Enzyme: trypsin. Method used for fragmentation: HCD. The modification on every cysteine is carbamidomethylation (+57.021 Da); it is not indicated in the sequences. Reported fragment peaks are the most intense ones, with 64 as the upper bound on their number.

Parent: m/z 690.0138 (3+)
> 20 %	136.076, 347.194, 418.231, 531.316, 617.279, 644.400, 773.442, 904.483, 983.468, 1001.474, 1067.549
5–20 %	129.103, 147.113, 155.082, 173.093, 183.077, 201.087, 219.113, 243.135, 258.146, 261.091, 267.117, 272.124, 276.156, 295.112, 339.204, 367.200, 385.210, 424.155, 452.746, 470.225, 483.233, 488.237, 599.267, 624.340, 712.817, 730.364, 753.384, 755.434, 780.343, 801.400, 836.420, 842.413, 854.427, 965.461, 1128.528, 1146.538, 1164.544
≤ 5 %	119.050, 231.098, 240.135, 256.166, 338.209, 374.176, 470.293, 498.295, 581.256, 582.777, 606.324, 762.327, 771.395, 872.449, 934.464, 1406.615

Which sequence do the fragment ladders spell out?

The precursor appears at m/z 690.0138 with charge 3+; its neutral mass is 2067.020 Da.

Reading from the C-terminal end, the y series starts at water plus a proton (19.018):
y1 147.113: +128.095 = K
y2 276.156: +129.043 = E
y3 347.194: +71.038 = A
y4 418.231: +71.037 = A
y5 531.316: +113.085 = L/I
y6 644.400: +113.084 = L/I
y7 773.442: +129.042 = E
y8 904.483: +131.041 = M
y9 1067.549: +163.066 = Y
The whole peptide (MH+) lies 1000.48 above the last y ion, matching a stretch that the mass alone does not identify

For the b series, read from the N-terminus and start from a proton (1.007):
b2 201.087: +200.080 = perhaps A + E (order unknown)
b3 272.124: +71.037 = A
b4 385.210: +113.086 = L/I
b 771.395: +386.185 = a stretch that the mass alone does not identify
b 1001.474: +230.079 = perhaps E + T (order unknown)
b 1164.544: +163.070 = Y

Partial sequence: (200.080 Da)AL(386.185 Da)(230.079 Da)YMELLAAEK. I and L are not distinguished.

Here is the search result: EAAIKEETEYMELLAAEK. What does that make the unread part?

The gap of 200.080 is EA, calculated 200.080.
The gap of 386.185 is KEE, calculated 386.180.
The gap of 230.079 is TE, calculated 230.090.
Total: 2067.008 Da calculated, 2067.020 Da from the precursor.

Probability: 99%
Assignments: [(129.103, "y1-H2O"), (136.076, "Y immonium"), (147.113, "y1"), (173.093, "a2"), (183.077, "b2-H2O"), (201.087, "b2"), (231.098, "int(ET)"), (243.135, "int(EL)"), (256.166, "int(AAI)"), (258.146, "y2-H2O"), (261.091, "int(ME)"), (267.117, "int(YM-CO)"), (272.124, "b3"), (276.156, "y2"), (295.112, "int(YM)"), (347.194, "y3"), (367.200, "b4-H2O"), (374.176, "int(MEL)"), (385.210, "b4"), (418.231, "y4"), (424.155, "int(EYM)"), (452.746, "y8 2+"), (488.237, "int(KEET)"), (531.316, "y5"), (582.777, "b10 2+"), (624.340, "b6-H2O"), (644.400, "y6"), (712.817, "b12 2+"), (753.384, "b7-H2O"), (755.434, "y7-H2O"), (771.395, "b7"), (773.442, "y7"), (842.413, "y14 2+"), (854.427, "b8-H2O"), (904.483, "y8"), (983.468, "b9-H2O"), (1001.474, "b9"), (1067.549, "y9"), (1146.538, "b10-H2O"), (1164.544, "b10"), (1406.615, "b12-H2O")]